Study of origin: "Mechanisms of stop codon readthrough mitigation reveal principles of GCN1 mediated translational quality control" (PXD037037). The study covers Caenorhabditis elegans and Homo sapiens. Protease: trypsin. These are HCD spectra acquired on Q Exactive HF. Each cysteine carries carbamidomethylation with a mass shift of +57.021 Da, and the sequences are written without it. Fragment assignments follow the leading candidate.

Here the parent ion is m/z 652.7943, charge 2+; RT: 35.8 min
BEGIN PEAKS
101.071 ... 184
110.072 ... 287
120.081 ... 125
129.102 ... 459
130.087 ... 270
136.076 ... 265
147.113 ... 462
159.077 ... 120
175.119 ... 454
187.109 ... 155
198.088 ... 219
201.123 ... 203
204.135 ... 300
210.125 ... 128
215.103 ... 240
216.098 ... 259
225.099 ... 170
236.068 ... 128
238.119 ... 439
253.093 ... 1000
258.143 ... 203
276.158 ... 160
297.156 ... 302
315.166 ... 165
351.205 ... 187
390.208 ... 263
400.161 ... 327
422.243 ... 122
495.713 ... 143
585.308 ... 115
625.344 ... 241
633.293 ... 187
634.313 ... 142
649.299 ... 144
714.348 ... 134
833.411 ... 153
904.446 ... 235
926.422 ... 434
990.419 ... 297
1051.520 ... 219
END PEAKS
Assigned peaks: 175.119 y1, 649.299 y5, 990.419 y8, 495.713 y8^2, 216.098 b2, 315.166 b3, 926.422 y8-CH4SO, 198.088 b2-H2O, 297.156 b3-H2O, 101.071 a1
Sequences that fit:
  QSVPDEPM[Oxidation]TER [0.90]
Molecular formula: C52H85N15O22S | Monoisotopic mass: 1303.5714 Da | Error: +2.0 ppm | Cleavages seen: 4 of 10 | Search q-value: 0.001 | From protein: Gamma-secretase subunit aph-1 (aph-1, O45876) | Protein positions: 289-299 | Measured neutral mass: 1303.574 Da | Order taken from the database: Q1-S2, P4-E6, P7-E10